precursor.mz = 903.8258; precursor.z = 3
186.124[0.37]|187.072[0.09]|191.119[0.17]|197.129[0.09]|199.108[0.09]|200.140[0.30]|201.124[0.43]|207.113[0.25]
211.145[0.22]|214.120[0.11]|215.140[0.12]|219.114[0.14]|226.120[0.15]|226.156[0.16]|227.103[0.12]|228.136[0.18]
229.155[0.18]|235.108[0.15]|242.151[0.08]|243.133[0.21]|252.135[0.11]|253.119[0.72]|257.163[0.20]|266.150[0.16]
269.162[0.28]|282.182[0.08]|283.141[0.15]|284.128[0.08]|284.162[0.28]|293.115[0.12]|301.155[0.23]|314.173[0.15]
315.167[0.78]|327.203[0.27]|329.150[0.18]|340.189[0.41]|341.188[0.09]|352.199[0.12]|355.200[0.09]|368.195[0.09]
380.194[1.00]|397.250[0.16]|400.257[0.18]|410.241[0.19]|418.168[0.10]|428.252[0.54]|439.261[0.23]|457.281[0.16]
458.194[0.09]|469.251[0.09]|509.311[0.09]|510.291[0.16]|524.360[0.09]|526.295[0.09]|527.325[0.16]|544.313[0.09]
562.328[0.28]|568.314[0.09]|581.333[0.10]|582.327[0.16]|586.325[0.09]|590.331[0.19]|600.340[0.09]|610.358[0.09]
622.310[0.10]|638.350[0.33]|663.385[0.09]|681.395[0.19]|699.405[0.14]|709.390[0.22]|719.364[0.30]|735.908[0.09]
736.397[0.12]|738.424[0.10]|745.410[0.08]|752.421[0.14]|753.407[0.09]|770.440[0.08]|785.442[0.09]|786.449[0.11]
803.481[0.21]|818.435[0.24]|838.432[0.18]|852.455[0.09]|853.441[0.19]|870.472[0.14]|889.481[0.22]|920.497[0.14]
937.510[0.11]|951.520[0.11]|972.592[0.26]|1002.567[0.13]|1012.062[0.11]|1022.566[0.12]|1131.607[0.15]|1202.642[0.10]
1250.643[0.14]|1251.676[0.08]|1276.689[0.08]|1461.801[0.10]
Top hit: TVNIVTAGNPPGQPIEVALEAGKTVSF
Estimated confidence: 99%
Modified residues: none; Molecular formula: C121H197N31O39; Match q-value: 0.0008; Protein match: Plastocyanin-like domain-containing protein (NITMOv2_3660, A0A0K2GHG0); Observed mass: 2708.456 Da; Peptide ends: one end was not made by the enzyme; Order not fixed by the main ion series: T1-V2, T6-A7, G8-N9, P10-V17, K23-V25, S26-F27
Assignments:
  253.119 y2
  581.333 y5
  638.350 y6
  709.390 y7
  355.200 y7²⁺
  838.432 y8
  951.520 y9
  1022.566 y10
  920.497 y18²⁺
  201.124 b2
  315.167 b3
  428.252 b4
  527.325 b5
  699.405 b7
  870.472 b9
  235.108 y2-H2O
  410.241 b4-H2O
  509.311 b5-H2O
  510.291 b5-NH3
  610.358 b6-H2O
  681.395 b7-H2O
  738.424 b8-H2O
  852.455 b9-H2O
  853.441 b9-NH3
  400.257 a4
  252.135 internal-PPG
  257.163 internal-AGK
  283.141 internal-PGQ
  314.173 internal-ALE
  327.203 internal-VNI
  340.189 internal-PIE
  380.194 internal-PPGQ
  590.331 internal-PPGQPI

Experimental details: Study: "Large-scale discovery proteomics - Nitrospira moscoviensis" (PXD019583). Taxon: Nitrospira moscoviensis. Sample conditions: strain: M-1; genome: NZ_CP011801.1; material: cells; medium: NOB mineral salts medium with nitrite; setting: membrane bioreactor, steady state; extract: membrane protein fraction (DDM solubilised). Enzymatic digestion was performed using chymotrypsin. The mass spectrometer used for acquisition was Q Exactive.